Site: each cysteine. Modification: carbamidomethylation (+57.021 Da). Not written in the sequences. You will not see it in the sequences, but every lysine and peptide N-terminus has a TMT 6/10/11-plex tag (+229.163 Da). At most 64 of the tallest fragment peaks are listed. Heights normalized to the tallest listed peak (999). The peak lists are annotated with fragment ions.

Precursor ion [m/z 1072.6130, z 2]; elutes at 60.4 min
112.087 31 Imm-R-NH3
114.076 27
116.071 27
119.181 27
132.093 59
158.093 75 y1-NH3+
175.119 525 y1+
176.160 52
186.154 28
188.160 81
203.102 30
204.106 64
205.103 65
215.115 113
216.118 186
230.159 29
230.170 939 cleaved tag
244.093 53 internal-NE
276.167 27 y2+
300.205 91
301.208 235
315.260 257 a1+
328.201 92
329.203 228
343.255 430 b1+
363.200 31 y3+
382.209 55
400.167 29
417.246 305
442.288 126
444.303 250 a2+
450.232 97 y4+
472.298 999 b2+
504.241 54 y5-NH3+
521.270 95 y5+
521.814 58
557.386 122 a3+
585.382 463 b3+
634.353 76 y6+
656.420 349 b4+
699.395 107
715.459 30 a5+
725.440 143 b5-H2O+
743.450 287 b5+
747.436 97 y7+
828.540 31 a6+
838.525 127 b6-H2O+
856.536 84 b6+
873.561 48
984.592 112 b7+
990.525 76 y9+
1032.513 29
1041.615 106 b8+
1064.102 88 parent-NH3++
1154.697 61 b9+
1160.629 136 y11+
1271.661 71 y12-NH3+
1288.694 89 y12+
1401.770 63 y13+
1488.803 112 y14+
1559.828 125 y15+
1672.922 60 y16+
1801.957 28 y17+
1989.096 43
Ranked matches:
- LELASLQGLNEILASSTR (99%)
Formula: C90[13C]4H163N24[15N]O31 | Theoretical neutral mass: 2143.2051 Da | Precursor error: +2.9 ppm | Matched intensity: 75% | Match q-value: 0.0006 | Protein match: DnaJ homolog subfamily C member 2 (Dnajc2, P54103) | Position in protein: 387-404 | Protein's organism: Mus musculus | Neutral mass: 2143.211 Da | Residues whose order the peaks leave open: N10-E11

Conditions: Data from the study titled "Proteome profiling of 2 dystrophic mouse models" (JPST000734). Species sampled: Mus musculus. The sample: strain: C57BL/6 background; material: tibialis anterior muscle; health: mixed: healthy and Duchenne muscular dystrophy models; time: 80 weeks of age; multiplexed genotypes: wild type, mdx, mdx52 (3 mice each); fraction: IEF fraction 46. Digestion enzyme: trypsin. MS instrument: Q Exactive | fragmentation: HCD.